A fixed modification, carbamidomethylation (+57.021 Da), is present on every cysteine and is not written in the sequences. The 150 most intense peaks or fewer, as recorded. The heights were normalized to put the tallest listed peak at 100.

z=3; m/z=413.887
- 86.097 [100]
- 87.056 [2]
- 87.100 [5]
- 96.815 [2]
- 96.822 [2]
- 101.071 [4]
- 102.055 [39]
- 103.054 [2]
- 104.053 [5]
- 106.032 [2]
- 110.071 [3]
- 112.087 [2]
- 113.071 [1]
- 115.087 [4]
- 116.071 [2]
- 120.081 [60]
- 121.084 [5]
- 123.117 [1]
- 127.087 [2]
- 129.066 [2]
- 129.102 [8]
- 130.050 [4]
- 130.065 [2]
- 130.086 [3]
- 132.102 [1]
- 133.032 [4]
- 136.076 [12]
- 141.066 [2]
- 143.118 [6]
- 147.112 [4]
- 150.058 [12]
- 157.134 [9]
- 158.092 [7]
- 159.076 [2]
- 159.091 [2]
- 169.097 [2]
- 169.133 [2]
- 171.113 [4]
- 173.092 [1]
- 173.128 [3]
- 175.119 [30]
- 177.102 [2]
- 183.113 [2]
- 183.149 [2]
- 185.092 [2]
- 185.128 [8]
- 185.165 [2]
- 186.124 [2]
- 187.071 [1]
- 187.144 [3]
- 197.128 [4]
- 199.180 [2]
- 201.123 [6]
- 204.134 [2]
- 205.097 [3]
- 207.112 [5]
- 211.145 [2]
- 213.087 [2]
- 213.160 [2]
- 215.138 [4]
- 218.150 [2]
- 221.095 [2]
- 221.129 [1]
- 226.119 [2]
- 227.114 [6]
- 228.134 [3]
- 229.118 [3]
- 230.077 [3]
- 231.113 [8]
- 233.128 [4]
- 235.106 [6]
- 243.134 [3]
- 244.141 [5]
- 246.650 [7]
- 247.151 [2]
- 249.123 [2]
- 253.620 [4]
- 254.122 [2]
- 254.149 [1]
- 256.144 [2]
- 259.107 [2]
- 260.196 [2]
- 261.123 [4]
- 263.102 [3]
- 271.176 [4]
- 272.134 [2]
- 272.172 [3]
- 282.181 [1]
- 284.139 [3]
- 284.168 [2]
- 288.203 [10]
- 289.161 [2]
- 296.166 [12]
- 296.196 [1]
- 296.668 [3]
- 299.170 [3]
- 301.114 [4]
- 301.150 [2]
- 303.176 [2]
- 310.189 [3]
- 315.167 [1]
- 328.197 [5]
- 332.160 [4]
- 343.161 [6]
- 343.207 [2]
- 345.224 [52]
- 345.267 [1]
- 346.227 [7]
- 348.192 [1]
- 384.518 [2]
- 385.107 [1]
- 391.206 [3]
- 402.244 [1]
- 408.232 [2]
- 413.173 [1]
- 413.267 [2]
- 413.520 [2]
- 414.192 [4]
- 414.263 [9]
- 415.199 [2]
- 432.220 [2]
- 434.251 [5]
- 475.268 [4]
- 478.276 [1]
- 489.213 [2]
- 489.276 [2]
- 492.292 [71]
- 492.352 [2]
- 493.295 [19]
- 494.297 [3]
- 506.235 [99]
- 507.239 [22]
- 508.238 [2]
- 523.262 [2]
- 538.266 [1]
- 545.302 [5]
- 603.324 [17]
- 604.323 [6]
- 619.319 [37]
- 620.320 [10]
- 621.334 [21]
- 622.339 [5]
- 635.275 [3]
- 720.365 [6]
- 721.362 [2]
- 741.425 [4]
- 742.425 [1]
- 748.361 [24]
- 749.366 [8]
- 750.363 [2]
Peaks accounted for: 175.12 (y1), 288.20 (y2), 345.22 (y3), 492.29 (y4), 246.65 (y4 2+), 621.33 (y5), 244.14 (b2), 391.21 (b3), 506.24 (b4), 253.62 (b4 2+), 619.32 (b5), 748.36 (b6), 158.09 (y1-NH3), 271.18 (y2-NH3), 328.20 (y3-NH3), 475.27 (y4-NH3), 603.32 (y5-H2O), 227.11 (b2-NH3), 489.21 (b4-NH3), 720.37 (a6), 143.12 (int GL-CO), 171.11 (int GL), 177.10 (int FG-CO), 201.12 (int DI-CO), 205.10 (int FG), 215.14 (int IE-CO), 229.12 (int DI), 235.11 (int FD-CO), 243.13 (int IE), 263.10 (int FD), 86.10 (immonium L/I), 102.06 (immonium E), 112.09 (immonium R-NH3), 120.08 (immonium F), 87.10 (immonium L/I isotope), 121.08 (immonium F isotope), 247.15 (y4 2+ isotope), 254.12 (b4 2+ isotope), 346.23 (y3 isotope), 493.30 (y4 isotope), 494.30 (y4 2nd isotope), 507.24 (b4 isotope), 508.24 (b4 2nd isotope), 604.32 (y5-H2O isotope), 620.32 (b5 isotope), 622.34 (y5 isotope), 749.37 (b6 isotope), 750.36 (b6 2nd isotope)
Likeliest peptide: SRFDIEFGLR - confident
Mods: none; Elemental formula: C56H86N16O16; Theoretical neutral mass: 1238.6408 Da; Cleavages seen: 8 of 9; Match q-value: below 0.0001; Measured neutral mass: 1238.639 Da; Residues the ladder does not order: S1-R2

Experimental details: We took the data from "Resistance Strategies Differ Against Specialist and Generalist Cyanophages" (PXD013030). Experimental condition: organism: Synechococcus; treatment: cyanophage infection. Digestion of the proteins employed trypsin. For these measurements the instrument was Q Exactive and fragmentation was done by HCD.